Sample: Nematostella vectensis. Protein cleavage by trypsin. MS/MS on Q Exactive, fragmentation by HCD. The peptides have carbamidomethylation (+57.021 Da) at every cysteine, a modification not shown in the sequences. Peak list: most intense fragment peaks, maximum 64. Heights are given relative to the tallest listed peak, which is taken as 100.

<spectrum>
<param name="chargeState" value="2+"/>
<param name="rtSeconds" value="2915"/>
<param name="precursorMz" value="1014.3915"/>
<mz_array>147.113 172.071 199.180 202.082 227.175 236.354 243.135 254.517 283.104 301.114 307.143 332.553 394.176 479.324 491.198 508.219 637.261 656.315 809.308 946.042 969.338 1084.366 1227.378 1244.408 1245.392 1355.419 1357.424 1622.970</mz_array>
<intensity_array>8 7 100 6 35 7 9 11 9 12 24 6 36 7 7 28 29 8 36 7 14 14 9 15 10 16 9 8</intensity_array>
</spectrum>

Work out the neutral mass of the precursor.
2026.768 Da, the result of (m/z minus 1.00728) times 2.

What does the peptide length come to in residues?
Length: 17 residues.

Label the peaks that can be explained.
147.113: y1
307.143: y2
394.176: y3
508.219: y4
637.261: y5
809.308: y7
969.338: y8
1084.366: y9
1244.408: y10
227.175: b2
491.198: y4-NH3
1227.378: y10-NH3
1355.419: y11-NH3
199.180: a2
172.071: int GN
202.082: int NS
243.135: int IE
283.104: int EGN-H2O
301.114: int EGN

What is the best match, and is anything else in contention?
IIEGNEQCDCGDENSCK
Confidence in the match: 99%

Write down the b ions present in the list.
b2.

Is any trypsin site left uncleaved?
Missed sites: 0.